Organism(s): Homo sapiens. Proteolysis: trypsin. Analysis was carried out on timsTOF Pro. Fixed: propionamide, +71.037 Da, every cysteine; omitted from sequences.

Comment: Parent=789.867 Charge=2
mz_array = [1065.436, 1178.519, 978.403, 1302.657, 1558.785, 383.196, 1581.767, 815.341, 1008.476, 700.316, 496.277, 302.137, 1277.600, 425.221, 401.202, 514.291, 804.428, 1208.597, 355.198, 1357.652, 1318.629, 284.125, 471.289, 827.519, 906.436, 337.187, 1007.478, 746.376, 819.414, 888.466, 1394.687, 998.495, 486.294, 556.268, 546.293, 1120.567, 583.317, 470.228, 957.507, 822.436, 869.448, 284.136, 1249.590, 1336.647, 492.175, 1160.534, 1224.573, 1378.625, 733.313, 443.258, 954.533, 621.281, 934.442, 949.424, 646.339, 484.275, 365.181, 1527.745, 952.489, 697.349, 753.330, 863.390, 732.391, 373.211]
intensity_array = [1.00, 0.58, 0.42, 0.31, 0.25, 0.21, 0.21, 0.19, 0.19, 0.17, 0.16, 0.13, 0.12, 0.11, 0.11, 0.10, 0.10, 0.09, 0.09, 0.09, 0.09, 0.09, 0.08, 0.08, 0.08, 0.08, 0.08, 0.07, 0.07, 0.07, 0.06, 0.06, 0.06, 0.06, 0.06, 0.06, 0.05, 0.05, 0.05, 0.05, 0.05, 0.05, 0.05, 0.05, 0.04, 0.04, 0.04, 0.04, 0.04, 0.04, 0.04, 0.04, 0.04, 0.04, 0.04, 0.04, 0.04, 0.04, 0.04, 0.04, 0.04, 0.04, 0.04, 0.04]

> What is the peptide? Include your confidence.
EATVLSYDGSMFMK - near certain

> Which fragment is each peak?
b3-H2O (284.125); b3 (302.137); b4-H2O (383.196); b4 (401.202); y3 (425.221); a5 (486.294); b5-H2O (496.277); b5 (514.291); y4 (556.268); y6 (700.316); b7-H2O (746.376); y7 (815.341); y8 (978.403); y9 (1065.436); y10 (1178.519); y11 (1277.600); y12 (1378.625)

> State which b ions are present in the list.
b3, b4 and b5.

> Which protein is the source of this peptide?
Neurexin-1 (NRXN1, Q9ULB1), residues 715 to 728.

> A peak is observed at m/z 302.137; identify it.
The peak at m/z 302.137 belongs to b3, i.e. the first 3 residues (EAT), charge 1+.

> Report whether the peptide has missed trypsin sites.
The peptide contains none.